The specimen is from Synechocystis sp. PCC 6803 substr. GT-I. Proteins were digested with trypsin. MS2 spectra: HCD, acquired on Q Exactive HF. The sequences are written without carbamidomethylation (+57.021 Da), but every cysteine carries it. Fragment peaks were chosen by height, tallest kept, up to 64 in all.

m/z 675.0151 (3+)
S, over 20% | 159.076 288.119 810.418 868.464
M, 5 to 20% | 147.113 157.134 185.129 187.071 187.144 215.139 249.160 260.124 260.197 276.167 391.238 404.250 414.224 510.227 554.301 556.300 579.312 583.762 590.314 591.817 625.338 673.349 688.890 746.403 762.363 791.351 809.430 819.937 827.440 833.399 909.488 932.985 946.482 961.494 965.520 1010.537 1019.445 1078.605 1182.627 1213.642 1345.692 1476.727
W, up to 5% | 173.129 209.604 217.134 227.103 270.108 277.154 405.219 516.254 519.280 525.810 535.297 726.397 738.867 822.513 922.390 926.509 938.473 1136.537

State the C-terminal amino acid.
K (lysine).

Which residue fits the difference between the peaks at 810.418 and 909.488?
The gap equals 99.070 and corresponds to valine (V), which has a residue mass of 99.068.

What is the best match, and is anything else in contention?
{"TGEPFDRPITVGQAYMLK": "99%"}

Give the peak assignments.
y15^2: 868.464
b2: 159.076
y7: 810.418
b3: 288.119
y14^2: 819.937
y15^3: 579.312
GE internal: 187.071
y2: 260.197
y1: 147.113
y13^2: 746.403
y5: 625.338
IT-28 internal: 187.144
y4: 554.301
y12^2: 688.890
y9: 1010.537
y8: 909.488
y17^2: 961.494
y3: 391.238
y16^2: 932.985
a3: 260.124
IT internal: 215.139
PFDRPI internal: 726.397
b3-18: 270.108
PFDR internal: 516.254
EP internal: 227.103